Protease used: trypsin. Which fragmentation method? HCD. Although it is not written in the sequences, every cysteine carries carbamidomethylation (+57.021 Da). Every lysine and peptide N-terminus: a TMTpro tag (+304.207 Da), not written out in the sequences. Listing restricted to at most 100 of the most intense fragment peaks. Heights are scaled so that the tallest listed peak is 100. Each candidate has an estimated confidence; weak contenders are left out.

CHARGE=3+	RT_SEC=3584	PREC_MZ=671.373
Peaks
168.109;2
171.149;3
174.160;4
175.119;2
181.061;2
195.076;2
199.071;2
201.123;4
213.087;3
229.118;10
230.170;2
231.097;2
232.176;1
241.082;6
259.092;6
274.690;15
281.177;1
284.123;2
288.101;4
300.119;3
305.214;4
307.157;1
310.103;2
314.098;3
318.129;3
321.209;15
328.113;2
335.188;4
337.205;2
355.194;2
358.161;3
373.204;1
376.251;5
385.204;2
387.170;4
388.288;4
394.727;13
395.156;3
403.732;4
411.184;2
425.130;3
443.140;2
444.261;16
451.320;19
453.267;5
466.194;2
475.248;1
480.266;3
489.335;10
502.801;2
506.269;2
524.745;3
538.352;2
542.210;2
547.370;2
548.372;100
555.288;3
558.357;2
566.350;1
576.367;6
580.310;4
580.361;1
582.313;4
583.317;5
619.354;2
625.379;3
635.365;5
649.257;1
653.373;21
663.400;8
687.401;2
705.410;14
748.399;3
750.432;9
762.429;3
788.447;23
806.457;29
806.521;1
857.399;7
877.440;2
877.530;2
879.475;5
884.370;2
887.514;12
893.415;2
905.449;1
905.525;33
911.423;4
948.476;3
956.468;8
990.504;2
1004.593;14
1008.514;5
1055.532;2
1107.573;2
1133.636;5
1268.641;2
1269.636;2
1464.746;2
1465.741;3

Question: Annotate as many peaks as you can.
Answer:
y1 451.320
y2 548.372
y2++ 274.690
y3 663.400
y4 750.432
y5 879.475
y6 1008.514
b1 376.251
b2 489.335
b3 576.367
b4 705.410
b5 806.457
b6 905.525
b7 1004.593
b8 1133.636
b11 1464.746
y6-H2O 990.504
b3-H2O 558.357
b4-H2O 687.401
b5-H2O 788.447
b6-H2O 887.514
a6 877.530
LS internal 201.123
DP internal 213.087
VE internal 229.118
ET internal 231.097
EE-H2O internal 241.082
EE internal 259.092
SDP internal 300.119
SET internal 318.129
VEE internal 358.161
cleaved tag 305.214
b11 isotope 1465.741

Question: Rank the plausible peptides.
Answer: ALSETVVEESDPK [almost certain, 99%]

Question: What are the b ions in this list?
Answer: b1, b2, b3, b4, b5, b6, b7, b8 and b11.

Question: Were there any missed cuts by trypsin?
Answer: None present.

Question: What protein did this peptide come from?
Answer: Volume-regulated anion channel subunit LRRC8A (Lrrc8a, Q80WG5), residues 172 to 184.

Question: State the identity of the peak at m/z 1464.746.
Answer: At m/z 1464.746: b11, corresponding to the first 11 residues (ALSETVVEESD), charge 1+.